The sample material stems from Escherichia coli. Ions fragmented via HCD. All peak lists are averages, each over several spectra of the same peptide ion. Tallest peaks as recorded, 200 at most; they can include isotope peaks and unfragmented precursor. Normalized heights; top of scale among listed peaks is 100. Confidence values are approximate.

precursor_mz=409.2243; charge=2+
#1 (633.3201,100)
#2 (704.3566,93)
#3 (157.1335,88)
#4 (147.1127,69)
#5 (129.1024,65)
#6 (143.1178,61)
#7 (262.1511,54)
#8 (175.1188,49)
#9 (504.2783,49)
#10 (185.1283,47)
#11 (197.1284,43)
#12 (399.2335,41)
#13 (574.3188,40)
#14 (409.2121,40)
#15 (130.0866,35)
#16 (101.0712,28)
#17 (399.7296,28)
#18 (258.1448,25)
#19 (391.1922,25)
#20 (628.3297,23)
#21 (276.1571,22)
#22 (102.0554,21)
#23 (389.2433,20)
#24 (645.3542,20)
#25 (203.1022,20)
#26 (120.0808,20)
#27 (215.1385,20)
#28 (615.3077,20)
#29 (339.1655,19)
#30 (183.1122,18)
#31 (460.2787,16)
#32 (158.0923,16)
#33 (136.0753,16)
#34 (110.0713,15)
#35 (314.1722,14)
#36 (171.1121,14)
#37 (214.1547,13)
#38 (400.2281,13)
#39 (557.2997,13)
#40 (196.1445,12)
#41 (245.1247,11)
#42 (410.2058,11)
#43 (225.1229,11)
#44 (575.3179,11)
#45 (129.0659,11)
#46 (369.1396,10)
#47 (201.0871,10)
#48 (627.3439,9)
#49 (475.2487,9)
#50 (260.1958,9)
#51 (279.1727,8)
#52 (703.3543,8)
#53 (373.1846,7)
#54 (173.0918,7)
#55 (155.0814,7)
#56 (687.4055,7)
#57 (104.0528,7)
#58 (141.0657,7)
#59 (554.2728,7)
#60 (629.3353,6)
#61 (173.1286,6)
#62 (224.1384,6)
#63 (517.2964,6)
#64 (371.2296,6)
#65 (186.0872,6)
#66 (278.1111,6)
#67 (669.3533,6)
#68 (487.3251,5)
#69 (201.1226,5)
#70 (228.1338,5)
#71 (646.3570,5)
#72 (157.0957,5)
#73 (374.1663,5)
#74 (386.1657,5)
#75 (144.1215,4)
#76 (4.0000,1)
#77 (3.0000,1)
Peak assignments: 175.12 [y1 +R], 262.15 [y2 +S], 391.19 [y3 +E], 504.28 [y4 +L], 633.32 [y5 +E], 704.36 [y6 +A], 185.13 [b2 +LA], 314.17 [b3 +E], 158.09 [y1-17], 245.12 [y2-17], 373.18 [y3-18], 374.17 [y3-17], 615.31 [y5-18], 157.13 [a2], 102.06 [E immonium]
Ranking:
1. LAELESR [very high]
Modifications: none | Elemental formula: C34H60N10O13 | Explained intensity: 37% | Bond coverage: 6 of 6 | Protein: Protein SlyX (slyX, P0A8R4) | Protein's organism: Escherichia coli